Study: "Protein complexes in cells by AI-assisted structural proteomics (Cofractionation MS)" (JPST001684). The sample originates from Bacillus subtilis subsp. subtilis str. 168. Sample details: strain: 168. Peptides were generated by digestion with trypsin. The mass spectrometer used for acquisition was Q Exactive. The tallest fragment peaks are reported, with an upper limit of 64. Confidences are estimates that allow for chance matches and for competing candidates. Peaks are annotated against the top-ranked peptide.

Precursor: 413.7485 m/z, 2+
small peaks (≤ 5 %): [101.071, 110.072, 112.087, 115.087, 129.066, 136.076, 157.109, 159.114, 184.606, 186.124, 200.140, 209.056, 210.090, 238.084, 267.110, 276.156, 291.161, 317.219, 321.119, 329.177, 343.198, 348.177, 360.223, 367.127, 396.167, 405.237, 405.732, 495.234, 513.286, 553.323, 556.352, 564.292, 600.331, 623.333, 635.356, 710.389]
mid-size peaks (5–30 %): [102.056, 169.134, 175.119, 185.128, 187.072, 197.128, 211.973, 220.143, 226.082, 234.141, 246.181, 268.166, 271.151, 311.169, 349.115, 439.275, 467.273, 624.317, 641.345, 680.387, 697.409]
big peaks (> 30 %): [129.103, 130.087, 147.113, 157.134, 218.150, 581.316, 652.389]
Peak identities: 147.113 y(1) +K; 246.181 y(2) +V; 360.223 y(3) +N; 556.352 y(5) +PV; 271.151 b(2) +RN; 467.273 b(4) +PV; 234.141 b(4) 2+; 581.316 b(5) +N; 291.161 b(5) 2+; 680.387 b(6) +V; 129.103 y(1)-H2O; 130.087 y(1)-NH3; 343.198 y(3)-NH3; 564.292 b(5)-NH3; 439.275 a(4); 553.323 a(5); 652.389 a(6); 405.237 parent-NH3 2+; 169.134 internal PV-CO; 197.128 internal PV; 112.087 imm. R-NH3
Peptide call: RNPVNVK
Est. probability: 90%
Modified residues: none; Elemental formula: C35H63N13O10; Mass error: +0.4 ppm; Explained intensity: 64%; Cleavages seen: 4 of 6; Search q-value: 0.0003; Source protein: Succinate dehydrogenase iron-sulfur subunit (sdhB, P08066); Protein's organism: Bacillus subtilis; Observed mass: 825.482 Da